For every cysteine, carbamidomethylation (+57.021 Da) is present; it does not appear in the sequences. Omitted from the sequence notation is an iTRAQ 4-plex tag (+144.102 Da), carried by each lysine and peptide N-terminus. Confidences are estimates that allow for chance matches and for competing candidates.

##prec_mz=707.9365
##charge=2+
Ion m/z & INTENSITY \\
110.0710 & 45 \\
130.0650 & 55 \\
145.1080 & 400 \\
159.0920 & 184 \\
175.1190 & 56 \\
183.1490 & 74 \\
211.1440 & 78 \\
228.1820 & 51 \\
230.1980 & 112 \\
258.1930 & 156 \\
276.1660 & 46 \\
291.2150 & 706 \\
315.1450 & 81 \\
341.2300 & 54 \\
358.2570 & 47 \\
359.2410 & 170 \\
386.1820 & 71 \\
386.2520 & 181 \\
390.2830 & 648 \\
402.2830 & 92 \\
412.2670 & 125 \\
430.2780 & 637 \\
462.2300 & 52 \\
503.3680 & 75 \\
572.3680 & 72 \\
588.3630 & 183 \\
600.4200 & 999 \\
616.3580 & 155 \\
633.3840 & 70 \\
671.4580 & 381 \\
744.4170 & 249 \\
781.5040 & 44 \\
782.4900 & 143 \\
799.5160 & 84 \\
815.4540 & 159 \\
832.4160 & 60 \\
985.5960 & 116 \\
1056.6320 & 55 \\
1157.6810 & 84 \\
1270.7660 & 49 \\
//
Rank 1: ITAWQAPIVK (0.99)
PTMs: only the fixed ones | Formula: C62[13C]6H111N15[15N]2O15 | Matched intensity: 88% | Cleavages seen: 9 of 9 | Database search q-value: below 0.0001 | Protein's organism: Mus musculus | Precursor neutral mass: 1413.858 Da | Stretches of unproven order: none
Peak assignments: 145.1080 -> cleaved tag | 159.0920 -> immonium W | 183.1490 -> int(PI-CO) | 211.1440 -> int(PI) | 230.1980 -> a1 | 258.1930 -> b1 | 291.2150 -> y1 | 315.1450 -> int(WQ) | 341.2300 -> b2-H2O | 359.2410 -> b2 | 386.1820 -> int(AWQ) | 390.2830 -> y2 | 402.2830 -> a3 | 412.2670 -> b3-H2O | 430.2780 -> b3 | 503.3680 -> y3 | 588.3630 -> a4 | 600.4200 -> y4 | 616.3580 -> b4 | 671.4580 -> y5 | 744.4170 -> b5 | 782.4900 -> y6-NH3 | 799.5160 -> y6 | 815.4540 -> b6 | 985.5960 -> y7 | 1056.6320 -> y8 | 1157.6810 -> y9

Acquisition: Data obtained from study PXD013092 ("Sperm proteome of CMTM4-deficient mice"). Taxonomy: Mus musculus. Sample conditions: material: sperm; itraq mix: Cmtm4 knockout and wild type. enzyme=trypsin. The experiment used Q Exactive as its mass spectrometer.